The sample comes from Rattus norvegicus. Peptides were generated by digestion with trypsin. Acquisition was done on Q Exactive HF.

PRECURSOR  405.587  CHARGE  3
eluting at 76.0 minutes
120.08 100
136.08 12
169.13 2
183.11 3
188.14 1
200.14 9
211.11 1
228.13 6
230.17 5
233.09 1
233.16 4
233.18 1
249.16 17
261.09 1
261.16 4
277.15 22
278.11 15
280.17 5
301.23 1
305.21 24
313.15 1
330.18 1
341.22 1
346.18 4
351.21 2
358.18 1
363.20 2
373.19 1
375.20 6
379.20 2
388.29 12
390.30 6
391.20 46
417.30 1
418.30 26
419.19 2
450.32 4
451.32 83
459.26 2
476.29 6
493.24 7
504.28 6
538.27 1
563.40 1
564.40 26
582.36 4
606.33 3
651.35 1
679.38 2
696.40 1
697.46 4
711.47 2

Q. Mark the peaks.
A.
451.32 y1
564.40 y2
711.47 y3
277.15 b2
391.20 b3
504.28 b4
651.35 b5
373.19 b3-H2O
249.16 a2
363.20 a3
476.29 a4
200.14 internal NL-CO
228.13 internal NL
233.16 internal LF-CO
261.16 internal LF
278.11 internal YN
375.20 internal NLF
538.27 internal YNLF
120.08 Imm-F
136.08 Imm-Y
305.21 tag ion

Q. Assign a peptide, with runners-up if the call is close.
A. LYNLFLK(+304.21) [0.95]

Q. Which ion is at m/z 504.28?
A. That peak, m/z 504.28, is b4: the first 4 residues (LYNL), charge 1+.

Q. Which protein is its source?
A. Succinate--CoA ligase [ADP-forming] subunit beta, mitochondrial (Sucla2, A0A8I6A1U8), residues 245 to 251; it is shared, with other genes numbering 1.

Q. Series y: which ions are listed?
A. y1, y2 and y3.